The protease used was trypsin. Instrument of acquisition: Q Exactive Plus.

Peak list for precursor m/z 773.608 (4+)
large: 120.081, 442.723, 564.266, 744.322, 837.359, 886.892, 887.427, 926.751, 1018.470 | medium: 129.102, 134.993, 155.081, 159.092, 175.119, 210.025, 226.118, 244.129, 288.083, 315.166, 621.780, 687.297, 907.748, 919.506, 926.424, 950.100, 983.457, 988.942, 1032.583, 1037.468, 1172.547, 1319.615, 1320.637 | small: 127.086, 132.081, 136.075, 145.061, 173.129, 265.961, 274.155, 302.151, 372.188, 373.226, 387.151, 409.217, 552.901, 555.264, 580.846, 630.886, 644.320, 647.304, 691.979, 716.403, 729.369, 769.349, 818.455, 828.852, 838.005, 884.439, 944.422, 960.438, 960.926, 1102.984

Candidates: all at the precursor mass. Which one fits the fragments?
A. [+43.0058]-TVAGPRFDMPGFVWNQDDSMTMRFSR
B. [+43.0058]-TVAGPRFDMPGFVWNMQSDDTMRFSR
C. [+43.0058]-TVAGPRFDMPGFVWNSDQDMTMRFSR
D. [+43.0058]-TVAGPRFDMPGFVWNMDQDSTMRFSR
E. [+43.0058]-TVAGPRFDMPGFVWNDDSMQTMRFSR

D. Matched b and y ion counts: 21 for A, 22 for B, 22 for C, 25 for D and 21 for E.

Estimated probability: 90%
Peak identities: 175.119 y1 | 409.217 y3 | 884.439 y7 | 442.723 y7++ | 564.266 y9++ | 621.780 y10++ | 687.297 y11++ | 744.322 y12++ | 837.359 y13++ | 886.892 y14++ | 960.438 y15++ | 988.942 y16++ | 1037.468 y17++ | 691.979 y17+++ | 1102.984 y18++ | 926.424 y23+++ | 950.100 y24+++ | 145.061 b1 | 244.129 b2 | 315.166 b3 | 372.188 b4 | 887.427 b8 | 1018.470 b9 | 1172.547 b11 | 1319.615 b12 | 274.155 y4-H2O++ | 555.264 y9-H2O++ | 828.852 y13-NH3++ | 226.118 b2-H2O | 769.349 p-NH3++++ | 127.086 internal GP-CO | 155.081 internal GP | 302.151 internal PGF | 120.081 immonium F | 159.092 immonium W | 926.751 y23+++ isotope